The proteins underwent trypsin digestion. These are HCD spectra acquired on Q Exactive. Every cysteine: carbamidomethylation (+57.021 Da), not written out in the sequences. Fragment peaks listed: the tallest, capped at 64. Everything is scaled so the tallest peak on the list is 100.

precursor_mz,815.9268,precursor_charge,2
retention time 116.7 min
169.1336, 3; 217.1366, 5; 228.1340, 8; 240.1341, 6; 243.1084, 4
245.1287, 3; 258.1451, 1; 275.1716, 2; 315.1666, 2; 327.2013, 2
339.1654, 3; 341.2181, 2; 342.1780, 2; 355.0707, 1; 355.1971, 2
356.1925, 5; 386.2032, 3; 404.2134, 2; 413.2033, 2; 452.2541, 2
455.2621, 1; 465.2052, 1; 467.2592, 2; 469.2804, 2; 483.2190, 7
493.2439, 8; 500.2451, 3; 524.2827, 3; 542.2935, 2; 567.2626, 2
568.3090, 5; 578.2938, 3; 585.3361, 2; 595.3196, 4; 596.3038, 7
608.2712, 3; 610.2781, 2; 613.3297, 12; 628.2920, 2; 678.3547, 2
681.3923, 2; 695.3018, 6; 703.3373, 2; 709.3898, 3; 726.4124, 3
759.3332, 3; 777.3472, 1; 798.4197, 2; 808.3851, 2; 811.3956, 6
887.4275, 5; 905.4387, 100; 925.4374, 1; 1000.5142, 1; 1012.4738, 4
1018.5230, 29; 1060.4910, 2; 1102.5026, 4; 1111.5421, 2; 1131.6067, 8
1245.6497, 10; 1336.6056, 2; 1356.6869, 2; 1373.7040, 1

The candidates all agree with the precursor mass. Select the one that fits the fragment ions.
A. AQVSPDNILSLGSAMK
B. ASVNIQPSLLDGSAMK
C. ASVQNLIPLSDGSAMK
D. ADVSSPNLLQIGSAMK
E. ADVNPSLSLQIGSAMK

The answer is C.

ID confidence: secure
Peaks accounted for: 905.4387 y9, 1018.5230 y10, 613.3297 b6, 1245.6497 y12, 493.2439 y5, 228.1340 internal VQ, 1131.6067 y11, 596.3038 b6-NH3, 483.2190 b5-NH3, 695.3018 y7, 240.1341 b3-H2O, 356.1925 internal QNL, 887.4275 y9-H2O, 243.1084 internal QN, 595.3196 b6-H2O, 500.2451 b5, 386.2032 b4, 726.4124 b7, 608.2712 y6, 709.3898 b7-NH3, 341.2181 internal NLI, 585.3361 a6, 342.1780 internal VQN, 808.3851 y8, 413.2033 internal PLSD, 678.3547 y13-H2O²⁺, 1356.6869 y13-NH3, 315.1666 internal SVQ, 1373.7040 y13, 1000.5142 y10-H2O, 455.2621 internal VQNL, 258.1451 b3